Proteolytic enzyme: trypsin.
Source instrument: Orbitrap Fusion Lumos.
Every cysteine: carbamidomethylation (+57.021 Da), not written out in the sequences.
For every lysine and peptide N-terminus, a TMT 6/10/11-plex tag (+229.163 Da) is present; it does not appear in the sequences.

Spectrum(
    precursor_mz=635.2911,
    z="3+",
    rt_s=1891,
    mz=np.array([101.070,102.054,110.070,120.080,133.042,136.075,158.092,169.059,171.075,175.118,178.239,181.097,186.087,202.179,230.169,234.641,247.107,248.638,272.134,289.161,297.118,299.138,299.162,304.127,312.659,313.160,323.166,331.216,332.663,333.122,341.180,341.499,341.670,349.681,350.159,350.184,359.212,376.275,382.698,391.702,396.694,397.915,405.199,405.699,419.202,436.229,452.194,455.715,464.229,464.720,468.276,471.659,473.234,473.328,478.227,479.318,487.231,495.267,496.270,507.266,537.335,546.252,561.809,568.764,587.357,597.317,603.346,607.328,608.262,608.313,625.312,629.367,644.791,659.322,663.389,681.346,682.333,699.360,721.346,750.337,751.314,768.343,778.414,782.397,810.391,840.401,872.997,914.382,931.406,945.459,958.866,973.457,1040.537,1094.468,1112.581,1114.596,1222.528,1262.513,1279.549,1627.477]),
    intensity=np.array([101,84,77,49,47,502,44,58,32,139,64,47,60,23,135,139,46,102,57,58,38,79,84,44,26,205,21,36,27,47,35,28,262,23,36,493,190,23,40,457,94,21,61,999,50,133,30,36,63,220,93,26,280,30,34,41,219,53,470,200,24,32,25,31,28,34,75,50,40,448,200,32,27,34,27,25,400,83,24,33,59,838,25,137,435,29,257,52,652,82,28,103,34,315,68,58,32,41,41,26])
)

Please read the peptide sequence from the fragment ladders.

The precursor at m/z 635.2911, charge 3+, has a neutral mass of 1902.851 Da.

y series, read from the C-terminus, starting from water plus a proton (19.018):
y1 175.118: +156.100 = R
y2 289.161: +114.043 = N
y3 436.229: +147.068 = F
y4 507.266: +71.037 = A
y5 608.313: +101.047 = T
y6 768.343: +160.030 = C(+57.02)
y7 931.406: +163.063 = Y
y8 1094.468: +163.062 = Y
y9 1222.528: +128.060 = Q
y10 1279.549: +57.021 = G
Intact peptide (MH+) less the final y ion: 624.31 = an unassigned stretch

In the b series, reading runs from the N-terminus and begins at a proton (1.007):
b1 359.212: +358.205 = E with the terminal +229.16
b2 496.270: +137.058 = H
b3 625.312: +129.042 = E
b4 682.333: +57.021 = G
b5 810.391: +128.058 = Q
b6 973.457: +163.066 = Y

The spectrum matches EHEGQYYCTAFNR, whose calculated mass is 1902.852 Da.

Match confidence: high
Annotation:
- 175.118: y1
- 289.161: y2
- 436.229: y3
- 507.266: y4
- 608.313: y5
- 768.343: y6
- 931.406: y7
- 1094.468: y8
- 1222.528: y9
- 1279.549: y10
- 359.212: b1
- 496.270: b2
- 248.638: b2^2
- 625.312: b3
- 313.160: b3^2
- 682.333: b4
- 341.670: b4^2
- 810.391: b5
- 405.699: b5^2
- 973.457: b6
- 487.231: b6^2
- 568.764: b7^2
- 158.092: y1-NH3
- 272.134: y2-NH3
- 419.202: y3-NH3
- 750.337: y6-H2O
- 751.314: y6-NH3
- 914.382: y7-NH3
- 1262.513: y10-NH3
- 332.663: b4-H2O^2
- 396.694: b5-H2O^2
- 478.227: b6-H2O^2
- 331.216: a1
- 468.276: a2
- 597.317: a3
- 782.397: a5
- 945.459: a6
- 186.087: GQ internal
- 333.122: CTA internal
- 101.070: imm Q
- 102.054: imm E
- 110.070: imm H
- 120.080: imm F
- 133.042: imm C(cam)
- 136.075: imm Y
- 230.169: cleaved tag